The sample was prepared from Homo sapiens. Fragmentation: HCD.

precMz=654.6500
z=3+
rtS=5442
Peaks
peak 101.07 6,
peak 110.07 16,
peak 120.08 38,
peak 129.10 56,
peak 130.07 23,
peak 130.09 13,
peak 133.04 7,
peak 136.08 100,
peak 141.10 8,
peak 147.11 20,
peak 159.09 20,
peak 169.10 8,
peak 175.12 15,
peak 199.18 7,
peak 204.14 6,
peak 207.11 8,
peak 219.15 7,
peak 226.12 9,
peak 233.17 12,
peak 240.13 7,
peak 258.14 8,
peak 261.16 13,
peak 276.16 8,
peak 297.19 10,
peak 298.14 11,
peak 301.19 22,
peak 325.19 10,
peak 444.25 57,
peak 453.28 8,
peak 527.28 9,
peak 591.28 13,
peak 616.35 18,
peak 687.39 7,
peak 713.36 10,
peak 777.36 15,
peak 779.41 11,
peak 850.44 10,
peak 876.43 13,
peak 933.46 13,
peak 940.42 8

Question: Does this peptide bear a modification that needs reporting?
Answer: Yes. On the peptide: oxidation on M13.

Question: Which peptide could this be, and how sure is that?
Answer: KPAGVYYATAYWM(+15.99)PAEK [probable, 90%]

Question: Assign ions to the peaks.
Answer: 129.10 (y1-H2O), 130.09 (y1-NH3), 136.08 (immonium Y), 147.11 (y1), 159.09 (immonium W), 169.10 (b4-NH3++), 226.12 (int(PAG)), 258.14 (y2-H2O), 276.16 (y2), 297.19 (b3), 298.14 (int(PAE)), 325.19 (int(PAGV)), 444.25 (y4), 453.28 (b5), 527.28 (y5-CH4SO), 591.28 (y5), 616.35 (b6), 713.36 (y6-CH4SO), 777.36 (y6), 779.41 (b7), 850.44 (b8), 876.43 (y7-CH4SO), 940.42 (y7)

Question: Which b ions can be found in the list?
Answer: b3, b5, b6, b7 and b8.